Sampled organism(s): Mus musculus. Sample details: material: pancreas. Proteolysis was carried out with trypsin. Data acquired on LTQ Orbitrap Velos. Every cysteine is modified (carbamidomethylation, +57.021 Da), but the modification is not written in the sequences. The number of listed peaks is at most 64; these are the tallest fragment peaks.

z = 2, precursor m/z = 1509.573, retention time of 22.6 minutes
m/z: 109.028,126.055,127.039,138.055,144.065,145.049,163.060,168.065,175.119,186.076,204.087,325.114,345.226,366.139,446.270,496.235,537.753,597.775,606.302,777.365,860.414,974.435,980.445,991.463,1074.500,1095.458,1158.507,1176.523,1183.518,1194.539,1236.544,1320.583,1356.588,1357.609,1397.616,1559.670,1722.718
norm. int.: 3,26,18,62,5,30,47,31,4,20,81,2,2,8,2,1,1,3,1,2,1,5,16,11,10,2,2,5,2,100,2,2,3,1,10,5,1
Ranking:
* VDGN[Glycan:HexNAc2Hex10]CTGLR 90%
Modifications: an N-glycan of composition HexNAc2Hex10 on N4 | Molecular formula: C114H192N16O75S | Calculated monoisotopic mass: 3017.1423 Da | Share of listed intensity explained: 66% | Bonds covered: 5 of 8 | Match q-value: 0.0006 | Stretches of unproven order: V1-D2, G3-N4, G7-L8
Fragment ions: 175.119: y1 | 345.226: y3 | 446.270: y4 | 606.302: y5 | 777.365: y7 | 138.055: oxonium HexNAc fragment | 144.065: oxonium HexNAc fragment | 168.065: oxonium HexNAc-2H2O | 186.076: oxonium HexNAc-H2O | 204.087: oxonium HexNAc | 366.139: oxonium HexHexNAc | 496.235: Y0++ | 597.775: Y1++ | 991.463: Y0 | 1194.539: Y1 | 1397.616: Y2 | 1559.670: Y3